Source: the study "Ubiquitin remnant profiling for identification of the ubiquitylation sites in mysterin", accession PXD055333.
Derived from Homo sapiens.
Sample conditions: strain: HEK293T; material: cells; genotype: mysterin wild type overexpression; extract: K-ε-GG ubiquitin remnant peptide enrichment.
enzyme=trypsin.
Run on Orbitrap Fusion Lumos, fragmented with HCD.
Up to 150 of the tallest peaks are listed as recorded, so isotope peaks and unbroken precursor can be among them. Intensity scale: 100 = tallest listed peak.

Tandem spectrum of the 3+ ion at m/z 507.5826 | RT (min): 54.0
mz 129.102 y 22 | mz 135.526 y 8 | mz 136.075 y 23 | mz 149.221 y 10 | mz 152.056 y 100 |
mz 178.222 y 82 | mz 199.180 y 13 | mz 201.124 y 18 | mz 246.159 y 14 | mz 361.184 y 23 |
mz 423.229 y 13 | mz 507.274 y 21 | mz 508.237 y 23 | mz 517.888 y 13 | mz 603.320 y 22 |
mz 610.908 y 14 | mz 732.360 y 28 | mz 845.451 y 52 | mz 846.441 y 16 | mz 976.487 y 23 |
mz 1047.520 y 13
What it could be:
1. GSEVTAMLEK[GG]GER (very strong, 99%)
Modifications: a diglycine remnant of ubiquitin on K10 | Precursor mass error: -2.7 ppm | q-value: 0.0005 | Protein's organism: Homo sapiens | Order not fixed by the main ion series: G1-T5, G11-R13
Peak annotations: 361.184 (y3); 423.229 (y6(2+)); 603.320 (y4); 732.360 (y5); 845.451 (y6); 976.487 (y7); 1047.520 (y8)